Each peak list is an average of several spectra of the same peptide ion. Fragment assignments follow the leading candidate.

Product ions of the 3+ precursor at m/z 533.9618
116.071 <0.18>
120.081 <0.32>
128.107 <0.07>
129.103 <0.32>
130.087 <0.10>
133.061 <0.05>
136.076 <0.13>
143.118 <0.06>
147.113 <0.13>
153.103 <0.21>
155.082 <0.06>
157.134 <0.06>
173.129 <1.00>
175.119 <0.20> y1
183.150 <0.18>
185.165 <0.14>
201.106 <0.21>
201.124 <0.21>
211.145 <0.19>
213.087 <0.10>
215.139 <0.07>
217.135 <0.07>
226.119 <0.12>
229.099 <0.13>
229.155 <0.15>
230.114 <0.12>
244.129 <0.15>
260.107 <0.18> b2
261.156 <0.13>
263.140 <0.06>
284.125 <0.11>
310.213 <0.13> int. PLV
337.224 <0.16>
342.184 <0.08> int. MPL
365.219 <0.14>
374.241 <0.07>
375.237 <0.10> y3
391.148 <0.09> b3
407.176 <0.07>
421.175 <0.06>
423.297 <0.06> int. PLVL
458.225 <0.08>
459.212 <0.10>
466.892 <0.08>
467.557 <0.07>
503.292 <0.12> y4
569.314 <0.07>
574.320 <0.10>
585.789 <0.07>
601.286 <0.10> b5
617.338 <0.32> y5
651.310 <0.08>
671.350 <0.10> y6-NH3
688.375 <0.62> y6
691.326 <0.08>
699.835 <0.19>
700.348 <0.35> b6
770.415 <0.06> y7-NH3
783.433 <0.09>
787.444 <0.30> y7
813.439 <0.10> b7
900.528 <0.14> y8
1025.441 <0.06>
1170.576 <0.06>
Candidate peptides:
- MQMPLVLVANQSLR (secure)
Calculated monoisotopic mass: 1598.8637 Da; Share of listed intensity explained: 32%; Bonds covered: 10 of 13; From protein: UPF0178 protein YaiI (yaiI, P0A8D3); Residues whose order the peaks leave open: M1-Q2, P4-L5, S12-L13

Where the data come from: Taxon: Escherichia coli. Fragmentation was carried out by HCD.